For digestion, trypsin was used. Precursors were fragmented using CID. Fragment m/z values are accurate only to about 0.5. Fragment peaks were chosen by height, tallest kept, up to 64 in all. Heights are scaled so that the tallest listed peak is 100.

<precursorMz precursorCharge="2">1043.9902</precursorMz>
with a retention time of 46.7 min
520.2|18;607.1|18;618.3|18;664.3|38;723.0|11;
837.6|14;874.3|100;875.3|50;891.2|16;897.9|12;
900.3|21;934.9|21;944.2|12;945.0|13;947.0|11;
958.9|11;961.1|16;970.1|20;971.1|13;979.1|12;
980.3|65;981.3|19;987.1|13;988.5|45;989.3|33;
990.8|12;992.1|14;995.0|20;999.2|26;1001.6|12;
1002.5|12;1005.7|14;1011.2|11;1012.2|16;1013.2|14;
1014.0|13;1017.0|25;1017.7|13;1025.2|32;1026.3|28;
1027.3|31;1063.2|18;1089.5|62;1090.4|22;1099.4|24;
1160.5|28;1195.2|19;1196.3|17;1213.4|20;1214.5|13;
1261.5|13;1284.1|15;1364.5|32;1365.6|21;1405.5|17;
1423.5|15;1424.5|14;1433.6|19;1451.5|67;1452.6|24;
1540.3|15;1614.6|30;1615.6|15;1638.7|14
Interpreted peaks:
- 874.3: y10
- 1451.5: y16
- 980.3: b10-H2O
- 1089.5: y12
- 875.3: y10 13C
- 988.5: y11
- 664.3: y8
- 989.3: y11 13C
- 1364.5: y15
- 1614.6: y17
- 1160.5: y13
- 1099.4: b11
- 1452.6: y16 13C
- 1090.4: y12 13C
- 1365.6: y15 13C
- 1213.4: b12
- 1433.6: y16-H2O
- 618.3: b6-H2O
- 520.2: y6
- 1405.5: b14-H2O
- 1423.5: b14
- 1615.6: y17 13C
- 1638.7: b17
- 1424.5: b14 13C
- 1261.5: y14
- 1214.5: b12 13C
Interpretation: SLSGQYSCTATNPIGSASSGAK
Estimated confidence: confident
Other candidates: nothing close
PTMs: none | Error: +1.0 ppm | Intensity explained: 56% | Cleavages seen: 11 of 21 | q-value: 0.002 | Neutral mass: 2085.966 Da